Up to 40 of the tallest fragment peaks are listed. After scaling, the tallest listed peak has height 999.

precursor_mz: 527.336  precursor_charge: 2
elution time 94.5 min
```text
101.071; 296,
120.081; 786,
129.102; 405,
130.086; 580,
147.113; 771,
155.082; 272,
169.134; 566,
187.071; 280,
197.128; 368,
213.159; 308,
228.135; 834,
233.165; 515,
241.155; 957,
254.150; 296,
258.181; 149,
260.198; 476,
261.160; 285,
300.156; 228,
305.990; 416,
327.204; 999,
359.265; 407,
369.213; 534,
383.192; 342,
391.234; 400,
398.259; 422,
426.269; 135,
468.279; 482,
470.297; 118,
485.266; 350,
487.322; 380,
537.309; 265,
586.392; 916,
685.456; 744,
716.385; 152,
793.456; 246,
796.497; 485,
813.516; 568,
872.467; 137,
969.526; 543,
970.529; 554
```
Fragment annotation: {"y1": 147.113, "y2": 260.198, "y3": 359.265, "y4": 487.322, "y5": 586.392, "y6": 685.456, "y7": 813.516, "b2": 241.155, "b3": 369.213, "b4": 468.279, "y1-H2O": 129.102, "y1-NH3": 130.086, "y4-NH3": 470.297, "y7-NH3": 796.497, "a2": 213.159, "internal-VQ": 228.135, "internal-VQV": 327.204, "internal-VQVV": 426.269, "imm. Q": 101.071}
ID: [+27.9949]-LVQVVQVIK (prob. 90%)
Modifications: formylation on the N-terminus
Elemental formula: C49H88N12O13
Share of listed intensity explained: 58%
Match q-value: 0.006
Order not fixed by the main ion series: L1-V2

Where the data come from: The sample material stems from Clostridioides difficile 630. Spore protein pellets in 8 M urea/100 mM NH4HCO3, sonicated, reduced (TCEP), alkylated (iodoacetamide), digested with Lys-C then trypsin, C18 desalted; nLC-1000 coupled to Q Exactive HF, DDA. Recorded for this sample: strain: 630; material: spores; extract: total spore proteins, urea 8 M. Digestion protease: trypsin. Fragmentation by HCD; spectra measured on Q Exactive HF.